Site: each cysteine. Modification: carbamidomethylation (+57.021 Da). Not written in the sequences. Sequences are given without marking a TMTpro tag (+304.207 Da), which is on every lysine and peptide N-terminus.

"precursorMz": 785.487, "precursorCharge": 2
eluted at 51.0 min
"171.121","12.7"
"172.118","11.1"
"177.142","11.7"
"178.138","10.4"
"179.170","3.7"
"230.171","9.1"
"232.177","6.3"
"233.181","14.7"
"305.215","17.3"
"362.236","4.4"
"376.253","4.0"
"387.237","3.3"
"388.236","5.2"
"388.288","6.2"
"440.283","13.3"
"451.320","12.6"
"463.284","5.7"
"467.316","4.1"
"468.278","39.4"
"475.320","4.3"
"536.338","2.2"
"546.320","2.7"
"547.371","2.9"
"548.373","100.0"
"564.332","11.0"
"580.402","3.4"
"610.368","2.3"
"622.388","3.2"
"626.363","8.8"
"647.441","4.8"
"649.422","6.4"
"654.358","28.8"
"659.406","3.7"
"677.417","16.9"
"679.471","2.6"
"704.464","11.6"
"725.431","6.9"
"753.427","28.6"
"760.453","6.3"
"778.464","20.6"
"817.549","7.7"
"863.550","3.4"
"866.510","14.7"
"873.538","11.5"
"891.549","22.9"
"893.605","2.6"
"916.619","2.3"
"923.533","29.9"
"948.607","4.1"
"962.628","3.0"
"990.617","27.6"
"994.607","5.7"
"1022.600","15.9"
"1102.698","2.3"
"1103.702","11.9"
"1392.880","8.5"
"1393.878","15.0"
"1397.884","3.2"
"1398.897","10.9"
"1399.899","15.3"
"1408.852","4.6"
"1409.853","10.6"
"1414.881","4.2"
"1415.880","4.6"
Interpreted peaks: 451.320: y1 | 548.373: y2 | 647.441: y3 | 704.464: y4 | 817.549: y5 | 916.619: y6 | 1102.698: y7 | 468.278: b1 | 654.358: b2 | 753.427: b3 | 866.510: b4 | 923.533: b5 | 1022.600: b6 | 440.283: a1 | 626.363: a2 | 725.431: a3 | 994.607: a6 | 305.215: cleaved tag
Top candidate: YWVLGVPK, 0.99
Calculated monoisotopic mass: 1568.9576 Da
Bonds covered: 7 of 7
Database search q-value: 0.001
Observed mass: 1568.959 Da

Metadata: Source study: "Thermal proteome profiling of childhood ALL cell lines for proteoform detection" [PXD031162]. The sample was obtained from Homo sapiens. Conditions of this sample: material: cells; health: childhood B cell precursor acute lymphoblastic leukemia; extract: soluble protein after heat treatment; fraction: 56. Proteolysis: trypsin. Setup: Q Exactive HF, HCD.